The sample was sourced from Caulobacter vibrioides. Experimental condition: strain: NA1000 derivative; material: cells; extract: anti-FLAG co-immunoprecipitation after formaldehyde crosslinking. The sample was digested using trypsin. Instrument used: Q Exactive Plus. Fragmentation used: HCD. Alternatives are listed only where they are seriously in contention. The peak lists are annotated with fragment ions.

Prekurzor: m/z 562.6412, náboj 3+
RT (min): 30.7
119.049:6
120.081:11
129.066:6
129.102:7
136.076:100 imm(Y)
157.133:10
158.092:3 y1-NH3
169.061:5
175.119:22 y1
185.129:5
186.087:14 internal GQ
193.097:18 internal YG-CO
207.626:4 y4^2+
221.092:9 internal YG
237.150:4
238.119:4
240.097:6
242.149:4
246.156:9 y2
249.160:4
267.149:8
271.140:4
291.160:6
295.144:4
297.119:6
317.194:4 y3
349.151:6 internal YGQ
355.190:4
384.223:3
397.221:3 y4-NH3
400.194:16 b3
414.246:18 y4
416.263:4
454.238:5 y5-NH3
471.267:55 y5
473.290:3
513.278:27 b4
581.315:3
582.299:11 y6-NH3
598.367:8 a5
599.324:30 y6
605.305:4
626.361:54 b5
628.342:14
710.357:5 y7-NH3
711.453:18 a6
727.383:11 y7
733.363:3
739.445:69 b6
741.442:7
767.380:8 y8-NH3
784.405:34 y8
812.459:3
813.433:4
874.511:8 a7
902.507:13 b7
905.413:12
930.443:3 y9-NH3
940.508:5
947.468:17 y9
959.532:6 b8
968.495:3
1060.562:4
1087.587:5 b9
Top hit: [Carbamidomethyl]-RADILLYGQQGPAAR
Confidence: 0.40
Close rivals: RAD[Carbamidomethyl]ILLYGQQGPAAR - 0.30
The doubt is over which residue is modified.